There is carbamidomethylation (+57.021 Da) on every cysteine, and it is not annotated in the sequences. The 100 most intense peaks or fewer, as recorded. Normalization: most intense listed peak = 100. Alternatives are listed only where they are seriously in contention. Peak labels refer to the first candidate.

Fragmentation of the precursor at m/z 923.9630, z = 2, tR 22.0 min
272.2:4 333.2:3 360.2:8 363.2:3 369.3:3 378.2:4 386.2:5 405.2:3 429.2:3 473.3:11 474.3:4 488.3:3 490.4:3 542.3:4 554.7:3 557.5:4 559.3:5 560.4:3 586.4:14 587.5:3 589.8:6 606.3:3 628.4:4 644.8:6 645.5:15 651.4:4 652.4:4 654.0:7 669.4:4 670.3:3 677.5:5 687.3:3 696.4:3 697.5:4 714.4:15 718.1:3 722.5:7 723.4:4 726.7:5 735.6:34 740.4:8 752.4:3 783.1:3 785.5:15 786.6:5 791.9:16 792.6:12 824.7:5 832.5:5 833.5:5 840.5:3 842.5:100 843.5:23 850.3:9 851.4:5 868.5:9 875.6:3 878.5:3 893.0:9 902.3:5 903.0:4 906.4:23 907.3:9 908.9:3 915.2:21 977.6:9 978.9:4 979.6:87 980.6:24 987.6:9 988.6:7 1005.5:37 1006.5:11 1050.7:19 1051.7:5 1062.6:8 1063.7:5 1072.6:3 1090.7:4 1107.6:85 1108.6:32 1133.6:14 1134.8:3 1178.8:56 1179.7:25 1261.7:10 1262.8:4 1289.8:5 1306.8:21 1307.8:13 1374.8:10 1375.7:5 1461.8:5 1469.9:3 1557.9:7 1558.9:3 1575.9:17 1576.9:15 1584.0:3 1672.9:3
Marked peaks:
* 272.2 = y2
* 386.2 = y3
* 473.3 = y4
* 586.4 = y5
* 714.4 = y6
* 785.5 = y7
* 842.5 = y8
* 979.6 = y9
* 490.4 = y9(2+)
* 1050.7 = y10
* 1107.6 = y11
* 1178.8 = y12
* 1306.8 = y13
* 654.0 = y13(2+)
* 1469.9 = y14
* 735.6 = y14(2+)
* 791.9 = y15(2+)
* 378.2 = b3
* 669.4 = b5
* 740.4 = b6
* 868.5 = b8
* 1005.5 = b9
* 1062.6 = b10
* 1133.6 = b11
* 1261.7 = b12
* 1374.8 = b13
* 1461.8 = b14
* 1575.9 = b15
* 1672.9 = b16
* 369.3 = y3-NH3
* 696.4 = y6-H2O
* 697.5 = y6-NH3
* 1090.7 = y11-NH3
* 360.2 = b3-H2O
* 651.4 = b5-H2O
* 652.4 = b5-NH3
* 722.5 = b6-H2O
* 987.6 = b9-H2O
* 840.5 = a8
* 915.2 = precursor-H2O(2+)
* 474.3 = y4+i
* 587.5 = y5+i
* 786.6 = y7+i
* 843.5 = y8+i
* 980.6 = y9+i
* 1006.5 = b9+i
* 1051.7 = y10+i
* 1063.7 = b10+i
* 1108.6 = y11+i
* 1134.8 = b11+i
* 1179.7 = y12+i
* 1262.8 = b12+i
* 1307.8 = y13+i
* 1375.7 = b13+i
* 1576.9 = b15+i
Likeliest peptide: YTLYQAGAHGAQLSNPR
Assignment confidence: almost certain
Modified residues: none
Chemical formula: C81H123N25O25
Precursor error: -0.4 ppm
Intensity explained: 78%
Bond coverage: 15 of 16
Species: Trypanosoma brucei
Order not fixed by the main ion series: Y1-T2

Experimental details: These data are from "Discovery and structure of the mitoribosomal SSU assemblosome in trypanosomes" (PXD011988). Source organism: Trypanosoma brucei brucei TREU927. Recorded for this sample: strain: TREU927; material: affinity-purified mitoribosomal small subunit assembly intermediate. The protein sample was treated with trypsin for digestion. MS/MS acquired on LTQ Orbitrap Elite. Fragment masses are of low resolution, good to about 0.5 m/z.